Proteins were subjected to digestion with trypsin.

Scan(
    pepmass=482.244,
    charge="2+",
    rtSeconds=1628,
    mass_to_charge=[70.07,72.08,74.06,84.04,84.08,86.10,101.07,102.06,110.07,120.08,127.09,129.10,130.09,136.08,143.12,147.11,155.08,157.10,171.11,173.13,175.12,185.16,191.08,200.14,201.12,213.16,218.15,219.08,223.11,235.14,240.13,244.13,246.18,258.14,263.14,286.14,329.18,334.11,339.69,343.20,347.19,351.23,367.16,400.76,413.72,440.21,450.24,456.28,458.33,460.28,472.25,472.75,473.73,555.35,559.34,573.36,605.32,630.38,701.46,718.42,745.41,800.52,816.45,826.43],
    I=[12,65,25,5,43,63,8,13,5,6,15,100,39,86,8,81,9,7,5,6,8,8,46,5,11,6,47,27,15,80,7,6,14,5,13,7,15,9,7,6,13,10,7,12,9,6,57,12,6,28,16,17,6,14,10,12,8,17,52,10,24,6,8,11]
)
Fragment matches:
147.11: y1+ +K
218.15: y2+ +A
347.19: y3+ +E
460.28: y4+ +I
559.34: y5+ +V
630.38: y6+ +A
745.41: y7+ +D
816.45: y8+ +A
219.08: b2+ +M(+15.99)A
334.11: b3+ +D
129.10: y1-H2O+
130.09: y1-NH3+
200.14: y2-H2O+
201.12: y2-NH3+
329.18: y3-H2O+
155.08: b2-CH4SO+
440.21: b5-CH4SO+
191.08: a2+
450.24: precursor-CH4SO++
473.73: precursor-NH3++
286.14: internal DAV
72.08: immonium V
84.04: immonium E-H2O
84.08: immonium K-NH3
86.10: immonium L/I
102.06: immonium E
Best candidate: M(+15.99)ADAVIEAK
Conf.: 99%
Modified residues: oxidation on M1
Molecular formula: C40H70N10O15S
Backbone bonds with an ion: 8 of 8
Observed mass: 962.473 Da
Order taken from the database: none